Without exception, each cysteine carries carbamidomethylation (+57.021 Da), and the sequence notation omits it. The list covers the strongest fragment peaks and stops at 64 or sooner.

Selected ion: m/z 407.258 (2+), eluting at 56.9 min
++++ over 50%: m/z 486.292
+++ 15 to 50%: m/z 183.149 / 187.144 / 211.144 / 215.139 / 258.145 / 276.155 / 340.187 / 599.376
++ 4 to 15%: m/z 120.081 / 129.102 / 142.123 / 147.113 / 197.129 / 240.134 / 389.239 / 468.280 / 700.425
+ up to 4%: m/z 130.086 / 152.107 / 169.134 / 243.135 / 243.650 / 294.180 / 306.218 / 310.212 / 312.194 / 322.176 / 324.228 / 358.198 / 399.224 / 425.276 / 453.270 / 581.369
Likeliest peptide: ITIPLEK
Match probability: 65%
Lower-ranked matches: LTLPLEK (35%)
The sequence fits with Ile and with Leu.
Measured neutral mass: 812.501 Da
Matched peaks, taking the likeliest candidate: 147.113 = y1, 276.155 = y2, 389.239 = y3, 486.292 = y4, 243.650 = y4++, 599.376 = y5, 700.425 = y6, 215.139 = b2, 425.276 = b4, 129.102 = y1-H2O, 130.086 = y1-NH3, 258.145 = y2-H2O, 468.280 = y4-H2O, 581.369 = y5-H2O, 197.129 = b2-H2O, 310.212 = b3-H2O, 187.144 = a2, 183.149 = int. IP-CO, 211.144 = int. IP, 243.135 = int. LE, 294.180 = int. TIP-H2O, 312.194 = int. TIP, 322.176 = int. PLE-H2O, 324.228 = int. IPL, 340.187 = int. PLE, 453.270 = int. IPLE

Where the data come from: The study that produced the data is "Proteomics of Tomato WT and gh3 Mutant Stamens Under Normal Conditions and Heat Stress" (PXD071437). The biological material was derived from Solanum lycopersicum. Recorded for this sample: strain: Micro-Tom; material: stamens from 10 mm floral buds. Enzymatic digestion was performed using trypsin. MS used: Q Exactive.